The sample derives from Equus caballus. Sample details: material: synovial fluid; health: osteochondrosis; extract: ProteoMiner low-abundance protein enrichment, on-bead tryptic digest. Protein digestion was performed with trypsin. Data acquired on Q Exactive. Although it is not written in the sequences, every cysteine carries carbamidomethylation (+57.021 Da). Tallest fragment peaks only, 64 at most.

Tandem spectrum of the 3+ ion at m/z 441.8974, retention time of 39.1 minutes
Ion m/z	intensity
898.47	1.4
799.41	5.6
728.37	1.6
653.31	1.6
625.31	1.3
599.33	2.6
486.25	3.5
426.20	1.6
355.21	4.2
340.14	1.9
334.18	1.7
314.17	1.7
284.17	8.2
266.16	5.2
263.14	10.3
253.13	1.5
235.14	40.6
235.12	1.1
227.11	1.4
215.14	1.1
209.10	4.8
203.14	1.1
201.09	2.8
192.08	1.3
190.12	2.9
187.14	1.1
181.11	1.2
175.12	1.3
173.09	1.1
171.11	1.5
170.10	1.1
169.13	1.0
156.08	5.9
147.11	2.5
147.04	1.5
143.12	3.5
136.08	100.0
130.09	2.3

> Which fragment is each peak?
{"147.11": "y1 +K", "284.17": "y2 +H", "355.21": "y3 +A", "486.25": "y4 +M", "599.33": "y5 +L", "728.37": "y6 +E", "799.41": "y7 +A", "898.47": "y8 +V", "263.14": "b2 +YV", "426.20": "b3 +Y", "130.09": "y1-NH3", "266.16": "y2-H2O", "235.14": "a2", "143.12": "int(VA-CO)", "171.11": "int(VA)", "173.09": "int(AE-CO)", "181.11": "int(AH-CO)", "201.09": "int(AE)", "209.10": "int(AH)", "314.17": "int(AEL)", "334.18": "int(YVA)", "340.14": "int(MAH)", "136.08": "Y immonium"}

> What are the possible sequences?
#1 YVYVAELMAHK	0.99

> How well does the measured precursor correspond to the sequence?
Error in ppm: +0.8 (calculated m/z 441.8970).

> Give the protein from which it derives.
Paraoxonase (PON1, F7DTV1), residues 267 to 277.

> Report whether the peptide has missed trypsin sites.
Count: 0.

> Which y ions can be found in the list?
y1, y2, y3, y4, y5, y6, y7 and y8.